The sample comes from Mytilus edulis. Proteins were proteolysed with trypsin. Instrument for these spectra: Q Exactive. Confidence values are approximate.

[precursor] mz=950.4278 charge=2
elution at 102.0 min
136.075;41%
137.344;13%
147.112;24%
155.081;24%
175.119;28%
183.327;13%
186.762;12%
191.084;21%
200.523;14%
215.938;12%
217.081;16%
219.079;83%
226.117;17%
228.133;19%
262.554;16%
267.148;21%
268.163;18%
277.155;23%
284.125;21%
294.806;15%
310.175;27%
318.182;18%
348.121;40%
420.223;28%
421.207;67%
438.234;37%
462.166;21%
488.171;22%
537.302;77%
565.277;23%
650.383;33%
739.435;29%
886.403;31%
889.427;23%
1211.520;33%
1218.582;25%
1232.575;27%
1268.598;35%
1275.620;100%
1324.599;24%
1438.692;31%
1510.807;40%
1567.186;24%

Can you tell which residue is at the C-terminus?
Lysine (K).

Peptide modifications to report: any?
Yes, the peptide bears oxidation on M1.

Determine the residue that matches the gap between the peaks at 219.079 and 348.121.
Between the peaks lies a gap of 129.042, matching glutamate (E), for which the residue mass is 129.043.

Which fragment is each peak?
m/z 147.112: y1 +K
m/z 310.175: y2 +Y
m/z 438.234: y3 +Q
m/z 537.302: y4 +V
m/z 650.383: y5 +L
m/z 1275.620: y10
m/z 1438.692: y11 +Y
m/z 219.079: b2 +M[+15.9949]A
m/z 348.121: b3 +E
m/z 462.166: b4 +N
m/z 420.223: y3-H2O
m/z 421.207: y3-NH3
m/z 155.081: b2-CH4SO
m/z 284.125: b3-CH4SO
m/z 191.084: a2
m/z 228.133: int VQ
m/z 136.075: immonium Y

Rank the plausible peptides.
* M[+15.9949]AENYGFEYELVQYK, secure

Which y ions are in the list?
y1, y2, y3, y4, y5, y10 and y11.

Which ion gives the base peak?
At m/z 1275.620 the ion is y10, which denotes the last 10 residues (GFEYELVQYK), charge 1+.

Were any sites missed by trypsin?
None were missed.

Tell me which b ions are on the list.
b2, b3 and b4.